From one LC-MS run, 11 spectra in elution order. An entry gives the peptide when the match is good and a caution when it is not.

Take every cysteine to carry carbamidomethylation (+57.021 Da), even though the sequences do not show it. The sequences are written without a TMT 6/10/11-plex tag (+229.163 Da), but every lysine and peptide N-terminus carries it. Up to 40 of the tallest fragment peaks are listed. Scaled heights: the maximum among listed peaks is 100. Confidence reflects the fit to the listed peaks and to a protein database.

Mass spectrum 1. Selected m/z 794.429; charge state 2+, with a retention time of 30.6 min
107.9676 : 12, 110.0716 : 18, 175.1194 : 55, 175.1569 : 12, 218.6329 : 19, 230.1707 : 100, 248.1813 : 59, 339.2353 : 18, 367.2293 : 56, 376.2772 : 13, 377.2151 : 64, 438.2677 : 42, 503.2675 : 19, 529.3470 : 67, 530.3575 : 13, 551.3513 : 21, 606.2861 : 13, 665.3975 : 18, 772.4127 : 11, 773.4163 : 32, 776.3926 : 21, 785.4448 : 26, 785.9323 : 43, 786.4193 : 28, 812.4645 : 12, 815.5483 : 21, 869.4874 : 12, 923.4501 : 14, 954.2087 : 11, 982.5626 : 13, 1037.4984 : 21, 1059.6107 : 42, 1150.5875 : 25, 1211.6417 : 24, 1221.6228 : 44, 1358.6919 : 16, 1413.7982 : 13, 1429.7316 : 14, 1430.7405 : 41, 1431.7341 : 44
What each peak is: {"110.0716": "imm H", "175.1194": "y1", "230.1707": "whole tag", "339.2353": "a1", "367.2293": "b1", "377.2151": "y3", "438.2677": "b2", "551.3513": "b3", "606.2861": "y6", "665.3975": "b4", "776.3926": "y8", "812.4645": "b5", "869.4874": "b6", "923.4501": "y9", "982.5626": "b7", "1037.4984": "y10", "1150.5875": "y11", "1211.6417": "b10", "1221.6228": "y12"}
Top hit: HALNFGIGGDTTR (0.99)
Matched intensity: 51%

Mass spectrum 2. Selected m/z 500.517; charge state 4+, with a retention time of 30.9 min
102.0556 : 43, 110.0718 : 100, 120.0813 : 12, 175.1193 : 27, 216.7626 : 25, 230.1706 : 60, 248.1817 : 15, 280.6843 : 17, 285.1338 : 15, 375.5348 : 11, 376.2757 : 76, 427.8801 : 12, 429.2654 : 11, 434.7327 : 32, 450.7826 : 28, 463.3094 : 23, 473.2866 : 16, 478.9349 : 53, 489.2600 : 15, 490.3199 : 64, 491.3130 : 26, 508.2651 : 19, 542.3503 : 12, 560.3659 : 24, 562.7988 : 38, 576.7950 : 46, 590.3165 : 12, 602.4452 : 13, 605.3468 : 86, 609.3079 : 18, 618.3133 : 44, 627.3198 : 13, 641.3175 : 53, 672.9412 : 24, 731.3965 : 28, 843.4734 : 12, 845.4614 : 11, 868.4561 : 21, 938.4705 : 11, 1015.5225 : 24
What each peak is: {"102.0556": "imm E", "110.0718": "imm H", "120.0813": "imm F", "230.1706": "whole tag", "285.1338": "int(HF)", "376.2757": "y1", "427.8801": "b8+++", "434.7327": "b5++", "490.3199": "y2", "508.2651": "b6++", "576.7950": "b7++", "590.3165": "a3", "605.3468": "y3", "618.3133": "b3", "641.3175": "b8++", "731.3965": "b4", "868.4561": "b5", "1015.5225": "b6"}
Top hit: VCEIHFHEIN[Deamidated]NK (0.98)
Matched intensity: 63%

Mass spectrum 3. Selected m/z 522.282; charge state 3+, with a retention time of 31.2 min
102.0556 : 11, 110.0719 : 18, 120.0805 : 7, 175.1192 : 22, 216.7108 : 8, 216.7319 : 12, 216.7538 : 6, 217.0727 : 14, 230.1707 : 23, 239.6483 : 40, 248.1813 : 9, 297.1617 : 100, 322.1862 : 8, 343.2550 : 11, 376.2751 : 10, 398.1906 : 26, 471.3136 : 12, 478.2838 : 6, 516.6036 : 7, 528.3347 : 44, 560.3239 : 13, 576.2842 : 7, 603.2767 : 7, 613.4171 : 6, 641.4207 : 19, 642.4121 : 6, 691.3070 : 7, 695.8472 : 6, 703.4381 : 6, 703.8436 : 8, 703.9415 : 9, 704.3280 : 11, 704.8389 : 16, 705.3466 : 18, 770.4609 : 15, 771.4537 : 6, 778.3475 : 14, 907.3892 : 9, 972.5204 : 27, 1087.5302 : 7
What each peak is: {"102.0556": "imm E", "120.0805": "imm F", "175.1192": "y1", "230.1707": "whole tag", "239.6483": "y3++", "297.1617": "y4++", "322.1862": "y2", "343.2550": "b1", "398.1906": "y6++", "471.3136": "b2", "478.2838": "y3", "516.6036": "p-NH3+++", "528.3347": "b3", "576.2842": "y4-NH3", "603.2767": "y10-NH3++", "641.4207": "b4", "770.4609": "b5", "778.3475": "y6-NH3", "907.3892": "y7-NH3", "972.5204": "b7"}
Top hit: LQGLESDDRFR (0.99)
Matched intensity: 68%

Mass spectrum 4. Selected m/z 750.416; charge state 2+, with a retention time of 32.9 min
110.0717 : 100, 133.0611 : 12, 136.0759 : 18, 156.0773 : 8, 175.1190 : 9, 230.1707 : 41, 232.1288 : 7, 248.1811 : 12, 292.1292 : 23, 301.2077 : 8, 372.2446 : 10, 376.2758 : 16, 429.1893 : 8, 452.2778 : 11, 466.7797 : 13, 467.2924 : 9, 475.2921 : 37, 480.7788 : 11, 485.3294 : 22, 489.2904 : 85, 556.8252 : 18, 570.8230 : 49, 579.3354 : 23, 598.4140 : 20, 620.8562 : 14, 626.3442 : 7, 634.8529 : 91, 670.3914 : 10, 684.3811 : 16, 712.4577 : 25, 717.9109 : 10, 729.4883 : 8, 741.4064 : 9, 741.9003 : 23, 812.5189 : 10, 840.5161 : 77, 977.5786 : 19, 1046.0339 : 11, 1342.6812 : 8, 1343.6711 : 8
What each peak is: {"110.0717": "imm H", "133.0611": "y1", "136.0759": "imm Y", "230.1707": "whole tag", "232.1288": "y2", "292.1292": "int(YQ)", "301.2077": "b1", "372.2446": "b2", "429.1893": "int(QHY)", "480.7788": "b7-NH3++", "485.3294": "b3", "489.2904": "b7++", "570.8230": "b8++", "598.4140": "b4", "626.3442": "b9-NH3++", "634.8529": "b9++", "684.3811": "b10++", "712.4577": "b5", "741.4064": "p-H2O++", "741.9003": "p-NH3++", "812.5189": "a6", "840.5161": "b6", "977.5786": "b7"}
Top hit: AALLNQHYQVN (0.99)
Matched intensity: 75%

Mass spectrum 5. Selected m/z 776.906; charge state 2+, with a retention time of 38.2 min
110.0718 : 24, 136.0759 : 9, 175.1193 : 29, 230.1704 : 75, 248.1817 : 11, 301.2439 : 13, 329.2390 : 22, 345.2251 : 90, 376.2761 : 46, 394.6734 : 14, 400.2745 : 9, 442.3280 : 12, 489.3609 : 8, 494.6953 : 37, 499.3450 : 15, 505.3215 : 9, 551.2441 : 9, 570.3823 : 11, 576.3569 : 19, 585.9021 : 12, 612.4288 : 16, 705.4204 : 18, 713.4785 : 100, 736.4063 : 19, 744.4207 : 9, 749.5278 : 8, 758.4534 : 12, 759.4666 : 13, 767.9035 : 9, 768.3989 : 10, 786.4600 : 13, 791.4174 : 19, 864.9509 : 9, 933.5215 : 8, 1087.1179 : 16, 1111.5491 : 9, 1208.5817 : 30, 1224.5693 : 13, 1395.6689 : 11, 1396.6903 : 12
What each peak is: {"175.1193": "y1", "230.1704": "whole tag", "301.2439": "a1", "329.2390": "b1", "345.2251": "y3", "442.3280": "b2", "570.3823": "b3", "767.9035": "p-H2O++", "768.3989": "p-NH3++", "786.4600": "b5", "933.5215": "b6", "1208.5817": "b8", "1224.5693": "y10"}
Top hit: VLQSEFCN[Deamidated]AVR (0.99)
Matched intensity: 40%

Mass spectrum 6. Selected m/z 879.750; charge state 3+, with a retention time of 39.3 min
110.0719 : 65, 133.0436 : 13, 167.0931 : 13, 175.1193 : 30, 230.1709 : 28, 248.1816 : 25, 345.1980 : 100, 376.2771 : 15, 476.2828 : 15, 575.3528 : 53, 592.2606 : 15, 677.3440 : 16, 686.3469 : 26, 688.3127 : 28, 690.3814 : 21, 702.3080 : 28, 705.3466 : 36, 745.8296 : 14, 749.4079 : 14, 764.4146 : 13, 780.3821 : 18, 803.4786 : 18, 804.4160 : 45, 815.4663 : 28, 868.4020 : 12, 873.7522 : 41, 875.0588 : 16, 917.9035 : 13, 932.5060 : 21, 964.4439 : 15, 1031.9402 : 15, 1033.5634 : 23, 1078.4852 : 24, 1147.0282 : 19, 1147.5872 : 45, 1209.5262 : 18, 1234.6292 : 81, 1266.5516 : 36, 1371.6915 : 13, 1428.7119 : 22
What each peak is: {"110.0719": "imm H", "133.0436": "imm C(cam)", "175.1193": "y1", "230.1709": "whole tag", "345.1980": "b1", "476.2828": "y4", "575.3528": "y5", "592.2606": "b3", "677.3440": "y12-H2O++", "686.3469": "y12++", "688.3127": "b4-NH3", "690.3814": "y6", "702.3080": "b10++", "705.3466": "b4", "745.8296": "b11++", "780.3821": "y14++", "804.4160": "b5", "873.7522": "p-H2O+++", "917.9035": "b14++", "932.5060": "y8", "964.4439": "b6", "1031.9402": "b16++", "1033.5634": "y9", "1078.4852": "b7", "1147.0282": "y20++", "1147.5872": "y10", "1209.5262": "b8", "1234.6292": "y11", "1266.5516": "b9", "1371.6915": "y12", "1428.7119": "y13"}
Top hit: N[Deamidated]SCIVCNMGHSNTEIDVTSLR (0.99)
Matched intensity: 86%

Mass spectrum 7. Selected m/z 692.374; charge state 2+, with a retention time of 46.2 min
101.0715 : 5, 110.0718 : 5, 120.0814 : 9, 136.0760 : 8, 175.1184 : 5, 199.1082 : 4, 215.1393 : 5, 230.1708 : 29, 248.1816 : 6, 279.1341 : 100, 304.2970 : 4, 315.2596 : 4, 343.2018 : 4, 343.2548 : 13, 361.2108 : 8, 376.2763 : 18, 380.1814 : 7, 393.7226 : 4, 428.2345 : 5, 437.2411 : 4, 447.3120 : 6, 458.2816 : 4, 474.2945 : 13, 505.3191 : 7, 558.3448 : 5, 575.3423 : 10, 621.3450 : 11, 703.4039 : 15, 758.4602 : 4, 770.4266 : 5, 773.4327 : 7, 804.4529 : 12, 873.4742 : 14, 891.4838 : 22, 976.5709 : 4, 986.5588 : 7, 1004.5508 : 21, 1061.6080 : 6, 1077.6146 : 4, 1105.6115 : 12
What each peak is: {"101.0715": "imm Q", "136.0760": "imm Y", "199.1082": "int(TP)", "215.1393": "int(IT)", "230.1708": "whole tag", "279.1341": "y2", "361.2108": "b1", "380.1814": "y3", "474.2945": "b2", "575.3423": "b3", "703.4039": "b4", "804.4529": "b5", "873.4742": "b6-H2O", "891.4838": "b6", "986.5588": "b7-H2O", "1077.6146": "a8", "1105.6115": "b8"}
Top hit: MITQTSLTPY (0.99)
Matched intensity: 62%

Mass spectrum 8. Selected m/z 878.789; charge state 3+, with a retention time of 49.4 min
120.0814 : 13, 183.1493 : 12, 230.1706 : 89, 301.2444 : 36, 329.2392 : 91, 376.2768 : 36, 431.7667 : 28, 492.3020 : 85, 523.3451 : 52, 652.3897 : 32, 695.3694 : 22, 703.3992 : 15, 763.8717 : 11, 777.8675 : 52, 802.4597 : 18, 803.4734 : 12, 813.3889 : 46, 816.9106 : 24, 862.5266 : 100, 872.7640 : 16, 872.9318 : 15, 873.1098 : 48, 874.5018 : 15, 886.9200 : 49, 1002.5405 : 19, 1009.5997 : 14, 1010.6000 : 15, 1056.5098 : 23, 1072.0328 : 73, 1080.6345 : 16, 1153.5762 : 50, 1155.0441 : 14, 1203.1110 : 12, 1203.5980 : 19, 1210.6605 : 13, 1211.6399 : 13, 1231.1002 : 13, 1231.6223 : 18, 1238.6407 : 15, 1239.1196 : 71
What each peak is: {"120.0814": "imm F", "230.1706": "whole tag", "301.2444": "a1", "329.2392": "b1", "376.2768": "y1", "431.7667": "y5++", "492.3020": "b2", "523.3451": "y2", "652.3897": "y3", "695.3694": "y10++", "703.3992": "b4", "816.9106": "y12++", "862.5266": "y5", "873.1098": "p-NH3+++", "1002.5405": "b7", "1009.5997": "y6", "1010.6000": "y6 13C", "1072.0328": "y17++", "1080.6345": "y7", "1153.5762": "y18++"}
Top hit: VYPNVAENESAEAFPLEFK plus a sodium ion in place of a proton (+21.982 Da), site not determined (0.90)

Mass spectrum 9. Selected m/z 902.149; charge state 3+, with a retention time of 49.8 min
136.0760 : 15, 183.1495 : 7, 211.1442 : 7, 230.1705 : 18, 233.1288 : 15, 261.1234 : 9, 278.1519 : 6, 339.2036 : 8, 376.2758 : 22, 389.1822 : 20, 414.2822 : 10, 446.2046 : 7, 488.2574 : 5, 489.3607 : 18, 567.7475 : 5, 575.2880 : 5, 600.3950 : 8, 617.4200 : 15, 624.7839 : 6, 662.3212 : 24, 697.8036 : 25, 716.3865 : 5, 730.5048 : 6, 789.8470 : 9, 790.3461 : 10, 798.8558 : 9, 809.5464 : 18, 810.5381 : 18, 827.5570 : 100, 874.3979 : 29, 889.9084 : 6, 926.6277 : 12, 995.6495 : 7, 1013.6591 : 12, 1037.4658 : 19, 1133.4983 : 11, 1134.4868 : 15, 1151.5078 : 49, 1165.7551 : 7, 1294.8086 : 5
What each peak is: {"136.0760": "imm Y", "183.1495": "int(PL-CO)", "211.1442": "int(PL)", "230.1705": "whole tag", "233.1288": "int(PY-CO)", "261.1234": "int(PY)", "339.2036": "int(PLQ)", "376.2758": "y1", "389.1822": "int(PYQ)", "414.2822": "y5++", "446.2046": "int(PYQG)", "488.2574": "b2", "489.3607": "y2", "575.2880": "b3", "600.3950": "y3-NH3", "617.4200": "y3", "662.3212": "b4", "730.5048": "y4", "810.5381": "y5-NH3", "827.5570": "y5", "874.3979": "b6", "926.6277": "y6", "995.6495": "y7", "1037.4658": "b7", "1133.4983": "b8-H2O", "1134.4868": "b8-NH3", "1151.5078": "b8", "1165.7551": "y9"}
Top hit: EESSPDYNPYQGIS[Dehydrated]VPLQLK (0.80)

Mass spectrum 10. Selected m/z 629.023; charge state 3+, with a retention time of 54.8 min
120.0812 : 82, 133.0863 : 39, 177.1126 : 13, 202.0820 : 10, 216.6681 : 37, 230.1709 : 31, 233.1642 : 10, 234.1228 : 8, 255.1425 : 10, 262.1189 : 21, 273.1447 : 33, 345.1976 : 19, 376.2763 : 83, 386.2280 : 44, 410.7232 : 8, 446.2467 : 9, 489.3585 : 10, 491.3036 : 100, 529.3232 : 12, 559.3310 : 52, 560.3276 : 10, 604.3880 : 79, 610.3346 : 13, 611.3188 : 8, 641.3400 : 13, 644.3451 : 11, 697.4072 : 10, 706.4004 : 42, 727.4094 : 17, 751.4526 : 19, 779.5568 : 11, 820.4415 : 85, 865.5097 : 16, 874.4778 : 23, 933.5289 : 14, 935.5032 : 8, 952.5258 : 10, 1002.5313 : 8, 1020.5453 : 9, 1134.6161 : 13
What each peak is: {"120.0812": "imm F", "202.0820": "int(SN)", "230.1709": "whole tag", "234.1228": "int(FN-CO)", "262.1189": "int(FN)", "345.1976": "b1", "376.2763": "y1", "446.2467": "b2", "491.3036": "y2", "559.3310": "b3", "604.3880": "y3", "706.4004": "b4", "751.4526": "y4", "820.4415": "b5", "865.5097": "y5", "933.5289": "b6", "935.5032": "y6-NH3", "952.5258": "y6", "1020.5453": "b7", "1134.6161": "b8"}
Top hit: N[Deamidated]TLFNLSNFLDK (0.99)
Matched intensity: 68%

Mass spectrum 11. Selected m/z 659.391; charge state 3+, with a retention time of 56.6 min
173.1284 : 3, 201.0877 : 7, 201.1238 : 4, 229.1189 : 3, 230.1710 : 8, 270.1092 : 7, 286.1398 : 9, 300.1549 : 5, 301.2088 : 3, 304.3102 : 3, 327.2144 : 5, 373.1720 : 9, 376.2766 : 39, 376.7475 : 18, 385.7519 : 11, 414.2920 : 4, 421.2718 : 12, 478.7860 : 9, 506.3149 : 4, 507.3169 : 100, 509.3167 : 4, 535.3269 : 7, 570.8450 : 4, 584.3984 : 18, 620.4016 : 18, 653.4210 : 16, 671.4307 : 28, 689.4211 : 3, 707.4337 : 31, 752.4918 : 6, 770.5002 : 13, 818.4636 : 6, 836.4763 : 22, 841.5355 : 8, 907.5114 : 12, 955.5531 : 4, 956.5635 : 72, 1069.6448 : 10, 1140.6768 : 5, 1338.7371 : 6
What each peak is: {"173.1284": "int(LS-CO)", "201.0877": "int(AE)", "201.1238": "int(LS)", "229.1189": "int(DL)", "230.1710": "whole tag", "286.1398": "int(VAD)", "300.1549": "int(ADL)", "301.2088": "b1", "373.1720": "int(SVAD)", "376.2766": "y1", "414.2920": "b2", "507.3169": "y2", "584.3984": "b4", "620.4016": "y3", "653.4210": "b5-H2O", "671.4307": "b5", "689.4211": "y4-H2O", "707.4337": "y4", "752.4918": "b6-H2O", "770.5002": "b6", "818.4636": "y5-H2O", "836.4763": "y5", "841.5355": "b7", "907.5114": "y6", "956.5635": "b8", "1069.6448": "b9", "1140.6768": "b10"}
Top hit: AIGLSVADLAESIMK (0.99)
Matched intensity: 83%

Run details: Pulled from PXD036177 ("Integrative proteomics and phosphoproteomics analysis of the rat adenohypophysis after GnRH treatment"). The sample was taken from Rattus norvegicus. The sample: material: adenohypophysis; multiplexed conditions: negative control and GnRH (gonadorelin) treated. Proteolysis: trypsin. Instrument = Q Exactive HF; fragmentation = HCD.